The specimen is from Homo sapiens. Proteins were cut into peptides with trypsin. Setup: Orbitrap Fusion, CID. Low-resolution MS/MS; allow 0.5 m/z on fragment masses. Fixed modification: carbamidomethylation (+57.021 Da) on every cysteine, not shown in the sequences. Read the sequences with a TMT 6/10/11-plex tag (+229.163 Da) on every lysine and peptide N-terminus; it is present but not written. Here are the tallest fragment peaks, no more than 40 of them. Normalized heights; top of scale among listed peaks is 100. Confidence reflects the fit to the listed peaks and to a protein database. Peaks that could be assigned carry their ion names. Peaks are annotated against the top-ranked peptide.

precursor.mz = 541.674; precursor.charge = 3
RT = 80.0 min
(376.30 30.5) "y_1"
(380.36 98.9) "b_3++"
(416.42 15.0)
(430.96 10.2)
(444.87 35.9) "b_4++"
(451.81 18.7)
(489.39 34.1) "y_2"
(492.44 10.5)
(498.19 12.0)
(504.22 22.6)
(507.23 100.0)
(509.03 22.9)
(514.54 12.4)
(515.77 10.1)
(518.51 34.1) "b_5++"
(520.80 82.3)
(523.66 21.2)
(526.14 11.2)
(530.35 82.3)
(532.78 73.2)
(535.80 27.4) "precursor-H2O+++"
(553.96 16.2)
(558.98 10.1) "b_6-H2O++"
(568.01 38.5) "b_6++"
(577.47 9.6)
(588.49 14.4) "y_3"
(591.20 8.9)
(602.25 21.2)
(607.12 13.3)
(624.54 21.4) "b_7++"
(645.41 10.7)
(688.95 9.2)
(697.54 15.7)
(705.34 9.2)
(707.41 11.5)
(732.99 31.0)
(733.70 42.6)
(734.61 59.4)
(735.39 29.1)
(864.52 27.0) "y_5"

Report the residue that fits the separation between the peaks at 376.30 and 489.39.
The distance between the peaks is 113.09, which fits the residue mass of leucine or isoleucine (L/I), 113.08.

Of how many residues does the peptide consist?
Number of residues: 8.

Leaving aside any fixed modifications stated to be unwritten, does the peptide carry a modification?
None.

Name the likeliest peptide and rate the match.
KGDEFVLK [0.99]

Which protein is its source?
LIM homeobox transcription factor 1-alpha (LMX1A, Q8TE12), residues 131 to 138; number of other genes with the same peptide: 1.

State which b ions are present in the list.
b3, b4, b5, b6 and b7.

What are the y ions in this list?
y1, y2, y3 and y5.